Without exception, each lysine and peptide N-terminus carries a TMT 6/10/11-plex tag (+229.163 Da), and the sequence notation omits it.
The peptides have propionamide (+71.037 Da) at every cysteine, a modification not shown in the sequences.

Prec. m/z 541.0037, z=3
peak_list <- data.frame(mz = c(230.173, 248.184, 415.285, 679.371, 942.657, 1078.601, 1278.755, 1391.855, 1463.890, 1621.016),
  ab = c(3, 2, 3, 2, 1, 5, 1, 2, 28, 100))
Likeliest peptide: LKEICEK
Reliability: 90%
PTMs: only the fixed ones
Chemical formula: C64[13C]12H132N13[15N]3O19S
Mass error: +0.2 ppm
Explained intensity: 5%
Bonds covered: 3 of 6
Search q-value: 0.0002
Neutral mass: 1619.989 Da
Residues whose order the peaks leave open: K2-E3, C5-K7
Assignments: [(679.371, "y3"), (1278.755, "y6"), (415.285, "b3(2+)"), (942.657, "b4")]

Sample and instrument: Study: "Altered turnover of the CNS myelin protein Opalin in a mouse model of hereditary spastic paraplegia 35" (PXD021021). The biological material was derived from Mus musculus. Conditions of this sample: material: brain myelin; mixed conditions: wild type and FA2H knockout at 6, 13 and 17 months. The peptides come from proteins digested with trypsin. Acquired on LTQ Orbitrap Velos. Peaks come from MaxQuant's processed lists, in which most multiply charged fragments are given as 1+.